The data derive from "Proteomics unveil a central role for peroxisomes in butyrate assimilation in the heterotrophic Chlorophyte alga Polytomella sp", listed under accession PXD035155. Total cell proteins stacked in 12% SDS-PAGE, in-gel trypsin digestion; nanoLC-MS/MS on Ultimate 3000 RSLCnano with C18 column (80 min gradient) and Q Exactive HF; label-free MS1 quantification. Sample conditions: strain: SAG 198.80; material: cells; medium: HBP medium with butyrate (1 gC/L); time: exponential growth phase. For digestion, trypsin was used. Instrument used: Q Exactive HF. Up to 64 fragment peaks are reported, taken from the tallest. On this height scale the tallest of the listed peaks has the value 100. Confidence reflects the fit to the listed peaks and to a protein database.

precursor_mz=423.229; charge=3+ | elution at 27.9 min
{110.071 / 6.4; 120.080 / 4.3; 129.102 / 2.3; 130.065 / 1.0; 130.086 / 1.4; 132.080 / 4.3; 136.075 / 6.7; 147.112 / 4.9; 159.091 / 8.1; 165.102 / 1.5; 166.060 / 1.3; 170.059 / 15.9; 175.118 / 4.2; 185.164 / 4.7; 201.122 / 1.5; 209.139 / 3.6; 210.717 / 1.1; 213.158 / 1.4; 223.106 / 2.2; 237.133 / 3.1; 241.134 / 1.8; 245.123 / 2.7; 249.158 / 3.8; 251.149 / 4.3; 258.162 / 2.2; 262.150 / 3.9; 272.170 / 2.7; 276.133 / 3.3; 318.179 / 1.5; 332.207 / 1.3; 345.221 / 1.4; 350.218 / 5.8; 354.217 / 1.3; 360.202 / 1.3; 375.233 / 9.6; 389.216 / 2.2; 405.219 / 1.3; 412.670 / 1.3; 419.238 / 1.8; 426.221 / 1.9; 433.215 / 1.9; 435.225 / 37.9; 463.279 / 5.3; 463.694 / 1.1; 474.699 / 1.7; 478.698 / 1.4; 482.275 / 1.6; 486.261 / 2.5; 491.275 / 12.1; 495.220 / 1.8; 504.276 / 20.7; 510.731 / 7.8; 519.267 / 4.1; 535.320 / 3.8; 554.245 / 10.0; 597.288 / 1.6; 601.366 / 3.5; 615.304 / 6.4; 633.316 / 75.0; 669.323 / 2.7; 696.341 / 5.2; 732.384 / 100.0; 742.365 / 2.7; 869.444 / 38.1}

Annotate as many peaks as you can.
110.071 -> Imm-H | 159.091 -> Imm-W | 175.118 -> y1 | 185.164 -> int. VI-CO | 201.122 -> int. IS | 209.139 -> int. HV-CO | 213.158 -> int. VI | 237.133 -> int. HV | 245.123 -> y2-NH3 | 251.149 -> int. IH | 258.162 -> a2 | 262.150 -> y2 | 350.218 -> int. VIH | 375.233 -> y3 | 426.221 -> y7-H2O 2+ | 435.225 -> y7 2+ | 486.261 -> y4-H2O | 495.220 -> int. HVEE | 504.276 -> y4 | 615.304 -> y5-H2O | 633.316 -> y5 | 732.384 -> y6 | 869.444 -> y7

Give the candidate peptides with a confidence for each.
WVIHVEEISR [99%]

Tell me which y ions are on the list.
y1, y2, y3, y4, y5, y6 and y7.

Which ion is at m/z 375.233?
m/z 375.233 corresponds to y3, i.e. the last 3 residues (ISR), charge 1+.

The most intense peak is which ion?
The peak at m/z 732.384 is assigned to y6, which represents the last 6 residues (VEEISR), charge 1+.